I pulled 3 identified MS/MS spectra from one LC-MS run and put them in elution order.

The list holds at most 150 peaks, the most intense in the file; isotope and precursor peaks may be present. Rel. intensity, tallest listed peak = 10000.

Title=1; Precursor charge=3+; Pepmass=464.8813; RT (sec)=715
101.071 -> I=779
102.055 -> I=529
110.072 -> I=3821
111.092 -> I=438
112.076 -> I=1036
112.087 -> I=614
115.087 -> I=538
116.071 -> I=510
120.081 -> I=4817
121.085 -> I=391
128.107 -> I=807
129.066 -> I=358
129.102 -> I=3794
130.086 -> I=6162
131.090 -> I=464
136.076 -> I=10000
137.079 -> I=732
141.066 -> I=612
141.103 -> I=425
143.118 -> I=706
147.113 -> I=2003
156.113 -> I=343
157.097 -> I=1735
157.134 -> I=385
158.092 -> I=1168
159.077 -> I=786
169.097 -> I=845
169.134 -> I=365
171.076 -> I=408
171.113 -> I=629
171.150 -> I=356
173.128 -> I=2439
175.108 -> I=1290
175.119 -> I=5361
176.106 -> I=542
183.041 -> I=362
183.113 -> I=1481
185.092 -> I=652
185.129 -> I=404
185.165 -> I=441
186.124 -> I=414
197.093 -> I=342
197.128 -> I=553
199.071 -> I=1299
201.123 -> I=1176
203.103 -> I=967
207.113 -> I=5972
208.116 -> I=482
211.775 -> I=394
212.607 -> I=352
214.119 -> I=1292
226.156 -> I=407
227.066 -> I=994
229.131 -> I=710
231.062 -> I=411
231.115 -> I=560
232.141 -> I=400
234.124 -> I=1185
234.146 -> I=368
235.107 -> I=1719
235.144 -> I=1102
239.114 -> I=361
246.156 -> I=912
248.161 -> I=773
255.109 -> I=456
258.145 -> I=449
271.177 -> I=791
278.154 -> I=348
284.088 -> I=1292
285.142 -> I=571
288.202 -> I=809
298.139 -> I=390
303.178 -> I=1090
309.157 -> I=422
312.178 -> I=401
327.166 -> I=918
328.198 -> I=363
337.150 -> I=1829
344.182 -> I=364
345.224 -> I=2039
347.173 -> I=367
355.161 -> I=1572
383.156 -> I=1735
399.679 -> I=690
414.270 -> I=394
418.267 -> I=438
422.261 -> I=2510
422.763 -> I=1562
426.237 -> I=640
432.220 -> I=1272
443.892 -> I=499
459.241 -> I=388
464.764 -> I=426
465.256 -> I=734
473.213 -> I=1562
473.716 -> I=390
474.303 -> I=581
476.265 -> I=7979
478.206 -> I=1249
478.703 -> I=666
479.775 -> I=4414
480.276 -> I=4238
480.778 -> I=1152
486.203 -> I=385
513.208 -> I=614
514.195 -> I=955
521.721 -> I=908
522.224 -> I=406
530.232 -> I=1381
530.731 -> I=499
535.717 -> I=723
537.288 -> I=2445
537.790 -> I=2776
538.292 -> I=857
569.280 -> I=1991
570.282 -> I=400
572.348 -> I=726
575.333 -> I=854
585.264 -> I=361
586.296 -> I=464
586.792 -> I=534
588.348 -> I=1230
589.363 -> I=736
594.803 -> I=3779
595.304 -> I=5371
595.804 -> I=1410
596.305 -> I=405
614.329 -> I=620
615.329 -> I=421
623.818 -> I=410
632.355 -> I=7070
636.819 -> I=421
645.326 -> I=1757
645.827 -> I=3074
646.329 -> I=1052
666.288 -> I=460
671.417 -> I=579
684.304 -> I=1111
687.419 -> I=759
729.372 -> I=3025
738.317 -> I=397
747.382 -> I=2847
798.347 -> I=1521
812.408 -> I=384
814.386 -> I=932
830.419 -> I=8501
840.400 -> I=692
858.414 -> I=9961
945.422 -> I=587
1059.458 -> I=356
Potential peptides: {"AYVNFNDHEAGR": "secure, 98%"}
Mods: none; Bond coverage: 10 of 11
Assigned peaks: 102.06 is imm. E; 110.07 is imm. H; 112.09 is imm. R-17; 120.08 is imm. F; 121.09 is imm. F+i; 136.08 is imm. Y; 137.08 is imm. Y+i; 158.09 is y1-17; 175.12 is y1; 207.11 is a2; 208.12 is a2+i; 232.14 is y2; 235.11 is b2; 285.14 is y5^2; 303.18 is y3; 399.68 is y7^2; 432.22 is y4; 473.21 is y8^2; 473.72 is y8^2+i; 521.72 is y9-17^2; 522.22 is y9-17^2+i; 530.23 is y9^2; 530.73 is y9^2+i; 569.28 is y5; 570.28 is y5+i; 666.29 is y6-18; 684.30 is y6; 798.35 is y7; 945.42 is y8; 1059.46 is y9

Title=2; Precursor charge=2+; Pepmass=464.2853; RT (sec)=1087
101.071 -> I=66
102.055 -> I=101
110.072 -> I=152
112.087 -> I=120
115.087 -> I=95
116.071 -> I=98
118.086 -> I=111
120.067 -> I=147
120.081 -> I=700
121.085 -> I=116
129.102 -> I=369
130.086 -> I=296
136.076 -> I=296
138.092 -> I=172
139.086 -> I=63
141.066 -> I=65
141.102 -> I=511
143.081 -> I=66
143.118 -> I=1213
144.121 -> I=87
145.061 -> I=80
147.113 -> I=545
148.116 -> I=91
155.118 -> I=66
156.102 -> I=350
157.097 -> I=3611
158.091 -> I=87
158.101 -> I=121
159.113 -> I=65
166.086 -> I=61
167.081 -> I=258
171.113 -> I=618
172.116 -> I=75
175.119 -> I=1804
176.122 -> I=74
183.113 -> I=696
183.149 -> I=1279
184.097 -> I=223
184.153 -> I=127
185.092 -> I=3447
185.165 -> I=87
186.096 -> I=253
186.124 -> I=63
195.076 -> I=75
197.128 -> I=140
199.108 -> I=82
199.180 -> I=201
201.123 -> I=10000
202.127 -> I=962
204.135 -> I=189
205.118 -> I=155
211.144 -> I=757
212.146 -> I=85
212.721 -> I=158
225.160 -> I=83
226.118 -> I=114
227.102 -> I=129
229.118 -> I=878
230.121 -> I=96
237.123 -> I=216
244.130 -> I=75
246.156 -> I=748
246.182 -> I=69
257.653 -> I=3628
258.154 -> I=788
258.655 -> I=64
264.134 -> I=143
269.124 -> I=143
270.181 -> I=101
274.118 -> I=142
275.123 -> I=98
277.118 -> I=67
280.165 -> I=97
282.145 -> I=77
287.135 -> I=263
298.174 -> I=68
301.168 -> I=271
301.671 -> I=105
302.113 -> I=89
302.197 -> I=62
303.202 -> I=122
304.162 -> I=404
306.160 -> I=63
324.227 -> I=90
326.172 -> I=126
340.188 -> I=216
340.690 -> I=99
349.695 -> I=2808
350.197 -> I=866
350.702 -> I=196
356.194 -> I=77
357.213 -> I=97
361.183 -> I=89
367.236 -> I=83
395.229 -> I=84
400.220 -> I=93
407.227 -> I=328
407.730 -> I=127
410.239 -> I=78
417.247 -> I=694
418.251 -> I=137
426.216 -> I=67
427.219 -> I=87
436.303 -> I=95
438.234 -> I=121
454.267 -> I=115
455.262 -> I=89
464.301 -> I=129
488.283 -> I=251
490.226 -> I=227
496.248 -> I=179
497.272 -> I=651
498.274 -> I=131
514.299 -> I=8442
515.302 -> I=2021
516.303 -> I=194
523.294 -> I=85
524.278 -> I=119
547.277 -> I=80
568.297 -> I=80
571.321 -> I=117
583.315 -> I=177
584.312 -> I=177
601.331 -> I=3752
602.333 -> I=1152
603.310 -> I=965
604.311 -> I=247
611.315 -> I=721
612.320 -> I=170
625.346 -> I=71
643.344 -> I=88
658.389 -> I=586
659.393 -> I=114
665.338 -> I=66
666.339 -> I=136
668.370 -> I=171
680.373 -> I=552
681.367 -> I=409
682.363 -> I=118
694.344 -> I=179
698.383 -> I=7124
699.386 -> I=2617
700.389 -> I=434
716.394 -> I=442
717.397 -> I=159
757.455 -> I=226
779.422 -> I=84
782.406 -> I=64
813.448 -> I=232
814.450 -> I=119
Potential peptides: {"GIVGLANVGK": "probable, 90%"}
Mods: none; Bond coverage: 7 of 9
Assigned peaks: 129.10 is y1-18; 130.09 is y1-17; 143.12 is a2; 144.12 is a2+i; 147.11 is y1; 148.12 is y1+i; 171.11 is b2; 172.12 is b2+i; 186.12 is y2-18; 204.14 is y2; 270.18 is b3; 303.20 is y3; 400.22 is y4-17; 417.25 is y4; 418.25 is y4+i; 488.28 is y5; 658.39 is y7; 659.39 is y7+i; 757.46 is y8

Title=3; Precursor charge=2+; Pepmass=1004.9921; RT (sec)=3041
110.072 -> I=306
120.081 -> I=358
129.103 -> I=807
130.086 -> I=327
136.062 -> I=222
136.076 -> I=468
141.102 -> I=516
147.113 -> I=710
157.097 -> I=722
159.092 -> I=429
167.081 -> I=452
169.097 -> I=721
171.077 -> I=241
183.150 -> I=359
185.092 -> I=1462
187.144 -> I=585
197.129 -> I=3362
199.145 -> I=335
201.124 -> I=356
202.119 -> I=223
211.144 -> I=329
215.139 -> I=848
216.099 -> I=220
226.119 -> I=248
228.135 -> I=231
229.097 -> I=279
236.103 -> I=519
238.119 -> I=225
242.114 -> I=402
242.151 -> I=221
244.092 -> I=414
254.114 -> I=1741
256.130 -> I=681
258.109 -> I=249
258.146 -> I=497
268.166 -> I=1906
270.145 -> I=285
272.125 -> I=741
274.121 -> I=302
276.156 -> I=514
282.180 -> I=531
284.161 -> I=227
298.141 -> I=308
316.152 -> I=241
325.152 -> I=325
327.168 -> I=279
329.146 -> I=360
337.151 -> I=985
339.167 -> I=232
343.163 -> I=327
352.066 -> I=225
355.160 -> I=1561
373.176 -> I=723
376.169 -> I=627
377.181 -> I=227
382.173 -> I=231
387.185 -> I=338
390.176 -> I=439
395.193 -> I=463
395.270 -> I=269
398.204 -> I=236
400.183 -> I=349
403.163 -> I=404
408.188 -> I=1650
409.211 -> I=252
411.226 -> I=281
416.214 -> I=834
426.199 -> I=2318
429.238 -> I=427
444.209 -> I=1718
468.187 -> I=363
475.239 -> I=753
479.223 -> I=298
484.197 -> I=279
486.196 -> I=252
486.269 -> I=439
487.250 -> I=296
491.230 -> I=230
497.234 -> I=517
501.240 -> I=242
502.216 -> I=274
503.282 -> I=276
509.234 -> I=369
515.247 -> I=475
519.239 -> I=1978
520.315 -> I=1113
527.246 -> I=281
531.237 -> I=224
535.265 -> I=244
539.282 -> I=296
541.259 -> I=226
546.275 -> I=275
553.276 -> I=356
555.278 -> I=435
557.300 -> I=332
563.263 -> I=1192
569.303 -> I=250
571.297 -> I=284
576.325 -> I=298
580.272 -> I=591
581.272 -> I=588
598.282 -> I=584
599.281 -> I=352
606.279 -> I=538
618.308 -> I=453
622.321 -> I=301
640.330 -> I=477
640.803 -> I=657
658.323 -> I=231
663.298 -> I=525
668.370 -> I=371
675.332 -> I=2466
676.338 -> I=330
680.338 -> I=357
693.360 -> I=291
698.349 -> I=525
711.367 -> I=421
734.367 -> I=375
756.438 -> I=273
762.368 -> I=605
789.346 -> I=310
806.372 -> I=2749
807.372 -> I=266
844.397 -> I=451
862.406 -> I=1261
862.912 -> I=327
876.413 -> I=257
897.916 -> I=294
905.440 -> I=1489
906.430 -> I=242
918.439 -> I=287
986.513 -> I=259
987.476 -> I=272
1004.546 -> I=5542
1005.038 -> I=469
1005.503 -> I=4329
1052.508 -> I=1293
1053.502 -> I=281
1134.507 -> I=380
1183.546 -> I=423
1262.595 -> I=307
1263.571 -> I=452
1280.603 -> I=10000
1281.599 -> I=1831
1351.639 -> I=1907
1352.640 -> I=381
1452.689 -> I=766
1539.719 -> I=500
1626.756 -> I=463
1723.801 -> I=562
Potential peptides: {"ITAPSSTAPMFVMGVNEEK": "secure, 99%"}
Mods: none; Bond coverage: 16 of 18
Assigned peaks: 120.08 is imm. F; 129.10 is y1-18; 130.09 is y1-17; 141.10 is internal AP-28; 147.11 is y1; 157.10 is internal GV; 167.08 is internal PS-18; 169.10 is internal AP; 185.09 is internal PS; 187.14 is a2; 197.13 is b2-18; 215.14 is b2; 216.10 is internal NE-28; 238.12 is internal APS-18; 244.09 is internal NE; 254.11 is internal PSS-18; 256.13 is internal APS; 258.15 is y2-18; 268.17 is b3-18; 270.15 is internal TAP; 272.13 is internal PSS; 276.16 is y2; 325.15 is internal VNE-18; 343.16 is internal VNE; 376.17 is internal PMF; 387.19 is y3-18; 400.18 is internal GVNE; 444.21 is internal PSSTA; 475.24 is internal PMFV; 502.22 is y4-17; 519.24 is y4; 539.28 is b6-18; 541.26 is internal PSSTAP; 557.30 is b6; 606.28 is internal PMFVM; 618.31 is y5; 640.33 is b7-18; 640.80 is y11^2; 663.30 is internal PMFVMG; 675.33 is y6; 676.34 is y6+i; 711.37 is b8-18; 789.35 is y7-17; 806.37 is y7; 807.37 is y7+i; 862.41 is y16^2; 862.91 is y16^2+i; 897.92 is y17^2; 905.44 is y8; 1052.51 is y9; 1183.55 is y10; 1262.60 is y11-18; 1263.57 is y11-17; 1280.60 is y11; 1281.60 is y11+i; 1351.64 is y12; 1352.64 is y12+i; 1452.69 is y13; 1539.72 is y14; 1626.76 is y15; 1723.80 is y16

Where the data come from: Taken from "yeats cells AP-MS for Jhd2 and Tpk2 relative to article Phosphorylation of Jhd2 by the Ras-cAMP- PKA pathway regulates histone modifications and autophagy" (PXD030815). Sample organism: Saccharomyces cerevisiae. Conditions of this sample: material: affinity-purified protein complexes from cell lysate; medium: YPD rich medium; time: grown to OD600 1.0; extract: anti-FLAG or IgG bead affinity purification, on-bead trypsin digest. The protease used was trypsin. Spectra from Q Exactive HF, fragmentation method HCD.